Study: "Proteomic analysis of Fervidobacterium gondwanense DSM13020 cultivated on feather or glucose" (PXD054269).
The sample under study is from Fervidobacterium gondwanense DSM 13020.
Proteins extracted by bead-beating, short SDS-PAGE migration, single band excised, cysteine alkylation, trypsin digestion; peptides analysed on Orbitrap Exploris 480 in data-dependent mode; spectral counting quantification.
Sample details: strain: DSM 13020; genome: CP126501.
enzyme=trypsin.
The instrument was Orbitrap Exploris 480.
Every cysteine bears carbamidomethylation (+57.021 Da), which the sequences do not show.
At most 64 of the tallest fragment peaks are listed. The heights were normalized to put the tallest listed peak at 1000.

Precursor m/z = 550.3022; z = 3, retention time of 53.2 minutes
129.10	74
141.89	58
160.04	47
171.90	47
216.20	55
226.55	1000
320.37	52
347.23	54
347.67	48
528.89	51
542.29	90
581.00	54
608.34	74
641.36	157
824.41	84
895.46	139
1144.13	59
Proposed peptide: GKLNEVIASENFTVK
Confidence: strong
PTMs: none
Molecular formula: C73H121N19O24
Calculated monoisotopic mass: 1647.8832 Da
Error: +1.0 ppm
Intensity explained: 31%
Bond coverage: 6 of 14
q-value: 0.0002
Protein: PmbA protein (SAMN02745226_00398, A0A1M7S0E7)
Protein's organism: Fervidobacterium gondwanense
Residues the ladder does not order: G1-E5, S9-E10, N11-F12, T13-K15
Peak identities:
129.10,y(1)-H2O+
347.23,y(3)+
542.29,b(5)+
608.34,y(5)+
641.36,b(6)+
824.41,y(7)+
895.46,y(8)+